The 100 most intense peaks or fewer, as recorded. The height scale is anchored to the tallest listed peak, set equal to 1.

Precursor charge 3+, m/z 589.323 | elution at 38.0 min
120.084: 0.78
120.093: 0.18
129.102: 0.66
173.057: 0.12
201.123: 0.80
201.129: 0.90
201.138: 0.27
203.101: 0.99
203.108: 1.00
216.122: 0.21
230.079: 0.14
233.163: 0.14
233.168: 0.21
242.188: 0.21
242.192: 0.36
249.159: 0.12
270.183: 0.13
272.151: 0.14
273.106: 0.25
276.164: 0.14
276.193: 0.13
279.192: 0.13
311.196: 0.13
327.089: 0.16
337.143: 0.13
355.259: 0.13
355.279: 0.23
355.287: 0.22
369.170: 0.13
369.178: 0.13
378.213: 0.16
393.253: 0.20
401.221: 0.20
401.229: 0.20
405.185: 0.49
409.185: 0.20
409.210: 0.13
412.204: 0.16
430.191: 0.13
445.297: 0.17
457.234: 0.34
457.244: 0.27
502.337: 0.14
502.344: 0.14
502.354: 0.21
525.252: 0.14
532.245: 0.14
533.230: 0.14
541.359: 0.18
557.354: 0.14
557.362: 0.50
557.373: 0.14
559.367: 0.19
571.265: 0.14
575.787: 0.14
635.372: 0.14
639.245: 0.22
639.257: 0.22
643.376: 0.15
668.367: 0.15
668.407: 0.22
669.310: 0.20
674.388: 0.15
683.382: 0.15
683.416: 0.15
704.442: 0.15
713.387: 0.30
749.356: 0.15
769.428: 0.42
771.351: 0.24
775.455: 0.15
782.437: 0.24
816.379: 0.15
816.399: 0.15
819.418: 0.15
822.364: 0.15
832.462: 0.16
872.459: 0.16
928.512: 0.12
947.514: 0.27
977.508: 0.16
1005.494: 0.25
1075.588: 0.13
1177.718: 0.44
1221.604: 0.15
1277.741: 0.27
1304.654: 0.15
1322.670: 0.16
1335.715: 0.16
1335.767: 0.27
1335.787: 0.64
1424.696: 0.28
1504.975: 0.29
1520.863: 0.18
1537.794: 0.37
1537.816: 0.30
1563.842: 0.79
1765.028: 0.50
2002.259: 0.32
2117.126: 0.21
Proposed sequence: DLLFKDSADGFLKIPS - almost certain
Matched intensity: 25%; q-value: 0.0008; Source protein: Serotransferrin (TF, Q29443); Position in protein: 315-330; Protein's organism: Bos taurus; Residues the ladder does not order: D1-L2, F4-S7, A8-D9, K13-I14, P15-S16
Ion assignments:
201.123  a2
203.101  y2
270.183  y5-H2O^2
279.192  y5^2
401.221  b7-H2O^2
502.337  int LLFK
557.362  y5
704.442  y6
769.428  y14^2
782.437  b14^2
819.418  b7
872.459  b8-H2O
947.514  y9
1005.494  b9
1304.654  b12-H2O
1322.670  b12
1424.696  y13
1537.816  y14
1563.842  b14

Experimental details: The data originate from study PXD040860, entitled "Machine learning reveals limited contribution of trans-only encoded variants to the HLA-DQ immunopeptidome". Sample origin: Homo sapiens. Sample details: run type: fraction series; strain: IHW09063; material: HLA-homozygous B lymphoblastoid cells; medium: RPMI with 15% fetal bovine serum and sodium pyruvate; extract: HLA-DQ-bound peptides (SPVL3 antibody affinity eluate); fraction: RP-HPLC fraction 25. Keep in mind that nobody digested this sample with a protease before measuring it. The peptides were measured on TripleTOF 5600.